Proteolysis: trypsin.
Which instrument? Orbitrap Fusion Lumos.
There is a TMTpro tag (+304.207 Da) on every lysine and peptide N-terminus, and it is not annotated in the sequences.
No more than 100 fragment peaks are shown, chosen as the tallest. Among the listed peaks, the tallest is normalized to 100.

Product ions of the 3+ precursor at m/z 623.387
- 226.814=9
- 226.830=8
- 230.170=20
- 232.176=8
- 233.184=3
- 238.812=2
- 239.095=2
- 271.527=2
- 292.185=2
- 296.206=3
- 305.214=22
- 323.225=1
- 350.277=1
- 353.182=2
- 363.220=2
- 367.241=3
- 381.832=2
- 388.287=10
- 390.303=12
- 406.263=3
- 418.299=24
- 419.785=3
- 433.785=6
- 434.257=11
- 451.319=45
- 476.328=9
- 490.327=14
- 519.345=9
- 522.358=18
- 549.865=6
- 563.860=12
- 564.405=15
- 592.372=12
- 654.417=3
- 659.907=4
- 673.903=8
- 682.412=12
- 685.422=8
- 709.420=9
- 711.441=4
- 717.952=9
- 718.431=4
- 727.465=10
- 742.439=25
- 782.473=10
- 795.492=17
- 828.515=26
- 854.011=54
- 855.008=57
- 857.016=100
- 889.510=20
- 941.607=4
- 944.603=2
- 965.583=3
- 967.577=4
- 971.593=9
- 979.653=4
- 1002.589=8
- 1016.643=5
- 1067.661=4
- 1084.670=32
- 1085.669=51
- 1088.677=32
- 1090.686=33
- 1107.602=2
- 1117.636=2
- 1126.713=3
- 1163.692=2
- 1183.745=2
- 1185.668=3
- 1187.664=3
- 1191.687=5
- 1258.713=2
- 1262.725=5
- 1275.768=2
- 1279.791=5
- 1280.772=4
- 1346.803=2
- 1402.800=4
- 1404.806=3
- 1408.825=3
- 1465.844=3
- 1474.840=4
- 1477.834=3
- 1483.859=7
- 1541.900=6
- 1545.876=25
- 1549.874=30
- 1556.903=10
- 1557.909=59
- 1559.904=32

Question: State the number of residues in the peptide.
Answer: A total of 8 residues.

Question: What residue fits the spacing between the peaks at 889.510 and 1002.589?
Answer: Delta = 113.079; match: leucine or isoleucine (L/I) (residue mass 113.084).

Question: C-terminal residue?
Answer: K = lysine.

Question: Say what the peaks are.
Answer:
451.319	y1
522.358	y2
685.422	y3
742.439	y4
889.510	y5
1002.589	y6
717.952	y7 2+
434.257	b1
433.785	b2 2+
979.653	b3
490.327	b3 2+
1126.713	b4
563.860	b4 2+
1183.745	b5
592.372	b5 2+
1346.803	b6
673.903	b6 2+
709.420	b7 2+
406.263	a1
305.214	whole tag

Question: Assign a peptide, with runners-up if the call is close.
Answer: EKLFGYAK - near certain

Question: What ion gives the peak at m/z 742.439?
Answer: Identity of m/z 742.439: y4 - the last 4 residues (GYAK), charge 1+.